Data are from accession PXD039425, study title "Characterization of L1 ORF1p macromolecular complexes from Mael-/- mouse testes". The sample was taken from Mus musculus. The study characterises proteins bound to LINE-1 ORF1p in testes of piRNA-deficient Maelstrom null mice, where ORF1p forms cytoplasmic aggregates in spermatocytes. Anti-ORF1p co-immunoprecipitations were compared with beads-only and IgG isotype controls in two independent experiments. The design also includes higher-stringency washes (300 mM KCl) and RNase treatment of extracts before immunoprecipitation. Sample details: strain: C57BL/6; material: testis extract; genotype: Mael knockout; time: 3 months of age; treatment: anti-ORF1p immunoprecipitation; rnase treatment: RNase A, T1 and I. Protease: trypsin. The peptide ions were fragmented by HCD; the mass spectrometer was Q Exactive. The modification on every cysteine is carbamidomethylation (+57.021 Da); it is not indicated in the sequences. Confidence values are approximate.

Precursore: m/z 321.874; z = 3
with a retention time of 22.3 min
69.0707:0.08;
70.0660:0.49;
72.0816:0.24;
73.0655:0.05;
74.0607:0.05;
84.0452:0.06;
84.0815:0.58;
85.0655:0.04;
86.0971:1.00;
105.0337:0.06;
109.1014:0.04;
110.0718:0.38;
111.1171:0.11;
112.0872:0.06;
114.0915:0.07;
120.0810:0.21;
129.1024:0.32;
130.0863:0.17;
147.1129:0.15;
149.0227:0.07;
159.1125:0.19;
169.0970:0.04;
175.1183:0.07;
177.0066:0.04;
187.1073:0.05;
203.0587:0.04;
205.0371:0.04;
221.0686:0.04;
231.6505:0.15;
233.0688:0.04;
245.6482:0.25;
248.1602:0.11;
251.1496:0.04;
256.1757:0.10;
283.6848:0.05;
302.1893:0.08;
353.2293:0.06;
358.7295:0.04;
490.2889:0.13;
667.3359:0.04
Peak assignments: y1 +K 147.1129, y1^2 74.0607, y2 +T 248.1602, b2 +RV 256.1757, b3 +P 353.2293, b4 +H 490.2889, b4^2 245.6482, b5^2 +L 302.1893, b6^2 +L 358.7295, y1-H2O 129.1024, y1-NH3 130.0863, b2-NH3^2 120.0810, internal HL 251.1496, imm(P) 70.0660, imm(V) 72.0816, imm(K-NH3) 84.0815, imm(L/I) 86.0971, imm(H) 110.0718, imm(R-NH3) 112.0872
Hits:
* RVPHLLTK - 99%
PTMs: none | Calculated mass: 962.6025 Da | Protein: ATPase family gene 2 protein homolog A (Afg2a, Q3UMC0) | Protein's organism: Mus musculus